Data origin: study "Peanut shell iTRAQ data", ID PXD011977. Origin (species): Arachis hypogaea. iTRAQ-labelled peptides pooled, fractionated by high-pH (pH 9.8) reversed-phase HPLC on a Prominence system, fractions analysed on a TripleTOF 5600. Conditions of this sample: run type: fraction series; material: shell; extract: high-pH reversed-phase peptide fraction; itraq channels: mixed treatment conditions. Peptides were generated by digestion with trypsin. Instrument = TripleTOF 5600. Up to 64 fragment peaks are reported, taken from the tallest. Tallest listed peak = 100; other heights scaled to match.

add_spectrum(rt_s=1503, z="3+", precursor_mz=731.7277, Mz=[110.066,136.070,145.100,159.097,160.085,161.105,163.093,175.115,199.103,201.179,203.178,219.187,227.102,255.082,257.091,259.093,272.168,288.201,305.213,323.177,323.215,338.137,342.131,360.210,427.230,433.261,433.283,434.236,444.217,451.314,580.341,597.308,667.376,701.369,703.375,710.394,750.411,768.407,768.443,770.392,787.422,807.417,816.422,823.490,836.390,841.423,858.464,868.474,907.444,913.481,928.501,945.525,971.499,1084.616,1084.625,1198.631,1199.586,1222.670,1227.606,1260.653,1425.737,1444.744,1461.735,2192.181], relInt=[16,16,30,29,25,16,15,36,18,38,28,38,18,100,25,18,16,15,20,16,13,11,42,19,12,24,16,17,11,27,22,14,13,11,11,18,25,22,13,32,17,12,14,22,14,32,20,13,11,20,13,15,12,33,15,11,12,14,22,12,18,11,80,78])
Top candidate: [iTRAQ8plex]-QFSTPEDLLAGTSNRPR
Estimated probability: 0.90
Formula: C87[13C]7H153N28[15N]O31 | Calculated mass: 2192.1492 Da | Precursor mass error: +5.5 ppm | Cleavages seen: 7 of 16 | Protein match: Zinc finger PMZ-type domain-containing protein (Ahy_B10g101127, A0A444WYJ7) | Protein positions: 15-31 | Organism: Arachis hypogaea | Measured neutral mass: 2192.161 Da | Order not fixed by the main ion series: Q1-F2, P5-D7, G11-R15, P16-R17
Peak identities:
- 272.168: y2
- 305.213: whole tag
- 580.341: b2
- 667.376: b3
- 750.411: b4-H2O
- 768.407: b4
- 770.392: y7-NH3
- 787.422: y7
- 807.417: y15++
- 841.423: y8-NH3
- 858.464: y8
- 1084.625: y10
- 1425.737: y13